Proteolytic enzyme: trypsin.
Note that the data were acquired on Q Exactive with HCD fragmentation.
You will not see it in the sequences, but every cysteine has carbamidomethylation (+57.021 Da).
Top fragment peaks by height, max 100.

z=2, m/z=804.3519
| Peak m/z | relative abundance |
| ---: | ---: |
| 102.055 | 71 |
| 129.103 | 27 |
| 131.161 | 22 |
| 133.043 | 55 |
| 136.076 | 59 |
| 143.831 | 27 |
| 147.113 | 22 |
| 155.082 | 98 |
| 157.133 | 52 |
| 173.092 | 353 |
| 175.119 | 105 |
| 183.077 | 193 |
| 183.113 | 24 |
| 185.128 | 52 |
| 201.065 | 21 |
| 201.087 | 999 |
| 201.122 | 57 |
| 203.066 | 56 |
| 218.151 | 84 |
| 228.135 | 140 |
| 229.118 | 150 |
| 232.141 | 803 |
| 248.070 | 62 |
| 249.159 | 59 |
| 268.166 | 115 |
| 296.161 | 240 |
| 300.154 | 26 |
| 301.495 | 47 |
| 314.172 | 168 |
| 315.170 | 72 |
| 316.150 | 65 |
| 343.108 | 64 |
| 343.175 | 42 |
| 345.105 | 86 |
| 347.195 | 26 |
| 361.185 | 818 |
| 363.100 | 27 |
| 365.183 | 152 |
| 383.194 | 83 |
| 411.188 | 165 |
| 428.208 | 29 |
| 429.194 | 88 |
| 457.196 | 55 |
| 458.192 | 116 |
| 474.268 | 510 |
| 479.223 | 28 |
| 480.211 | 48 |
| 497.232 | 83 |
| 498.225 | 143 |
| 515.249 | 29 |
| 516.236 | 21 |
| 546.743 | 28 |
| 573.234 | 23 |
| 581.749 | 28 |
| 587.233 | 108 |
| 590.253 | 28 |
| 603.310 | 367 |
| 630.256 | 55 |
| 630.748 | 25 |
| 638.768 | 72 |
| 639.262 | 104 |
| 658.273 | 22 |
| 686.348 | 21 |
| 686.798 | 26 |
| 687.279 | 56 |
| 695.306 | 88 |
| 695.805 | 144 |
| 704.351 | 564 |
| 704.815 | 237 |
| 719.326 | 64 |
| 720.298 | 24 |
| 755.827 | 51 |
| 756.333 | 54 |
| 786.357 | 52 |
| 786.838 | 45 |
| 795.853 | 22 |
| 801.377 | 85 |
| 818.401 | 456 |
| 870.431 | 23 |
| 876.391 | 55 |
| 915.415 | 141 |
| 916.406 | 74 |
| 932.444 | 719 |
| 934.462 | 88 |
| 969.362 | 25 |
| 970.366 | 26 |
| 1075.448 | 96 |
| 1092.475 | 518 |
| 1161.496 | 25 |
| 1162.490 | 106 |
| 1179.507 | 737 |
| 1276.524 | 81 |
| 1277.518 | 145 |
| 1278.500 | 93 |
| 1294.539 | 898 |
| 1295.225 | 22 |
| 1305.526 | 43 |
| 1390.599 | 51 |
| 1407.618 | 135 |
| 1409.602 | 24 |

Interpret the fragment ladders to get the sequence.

The precursor is at m/z 804.3519, its charge is 2+, and its neutral mass is 1606.689 Da.

y ladder (C-terminus first), start = water + proton (19.018):
y1 175.119: +156.101 = R
y2 232.141: +57.022 = G
y3 361.185: +129.044 = E
y4 474.268: +113.083 = L/I
y5 603.310: +129.042 = E
y7 818.401: +215.091 = a gap (could be N + T, or Q + S, in either order)
y8 932.444: +114.043 = N
y9 1092.475: +160.031 = C(+57.02)
y10 1179.507: +87.032 = S
y11 1294.539: +115.032 = possibly D
y12 1407.618: +113.079 = L/I
Beyond the last y ion, up to the whole peptide (MH+): 200.08 = a gap (could be A + E, in either order)

b series, read from the N-terminus, beginning at a proton (1.007):
b2 201.087: +200.080 = a gap (could be A + E, in either order)
b3 314.172: +113.085 = L/I
b4 429.194: +115.022 = possibly D
b5 516.236: +87.042 = S

These singly charged ions give only part of the sequence: [200.080 Da]L[115.022 Da]SCN[215.091 Da]ELEGR. L = Leu or Ile.

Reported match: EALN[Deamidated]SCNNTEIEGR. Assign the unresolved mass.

The gap of 200.080 is EA, calculated 200.080.
The gap of 115.022 is N[Deamidated], calculated 115.027.
The gap of 215.091 is NT, calculated 215.091.
The peptide's calculated mass is 1606.689 Da.

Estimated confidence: 0.99
Interpreted peaks:
102.06	a_1
133.04	imm. C(cam)
157.13	internal AL-CO
173.09	a_2
175.12	y_1
183.08	b_2-H2O
185.13	internal AL
201.09	b_2
201.12	internal LN[Deamidated]-CO
203.07	internal N[Deamidated]S
229.12	internal LN[Deamidated]
232.14	y_2
248.07	internal SC
296.16	b_3-H2O
300.15	internal ALN[Deamidated]
314.17	b_3
316.15	internal LN[Deamidated]S
343.18	y_3-H2O
361.19	y_3
363.10	internal N[Deamidated]SC
411.19	b_4-H2O
429.19	b_4
474.27	y_4
498.23	b_5-H2O
516.24	b_5
546.74	y_9^2+
581.75	y_10-NH3^2+
590.25	y_10^2+
603.31	y_5
638.77	y_11-H2O^2+
639.26	y_11-NH3^2+
686.35	y_6-H2O
695.31	y_12-H2O^2+
695.81	y_12-NH3^2+
801.38	y_7-NH3
818.40	y_7
915.42	y_8-NH3
932.44	y_8
1075.45	y_9-NH3
1092.48	y_9
1161.50	y_10-H2O
1162.49	y_10-NH3
1179.51	y_10
1276.52	y_11-H2O
1277.52	y_11-NH3
1294.54	y_11
1390.60	y_12-NH3
1407.62	y_12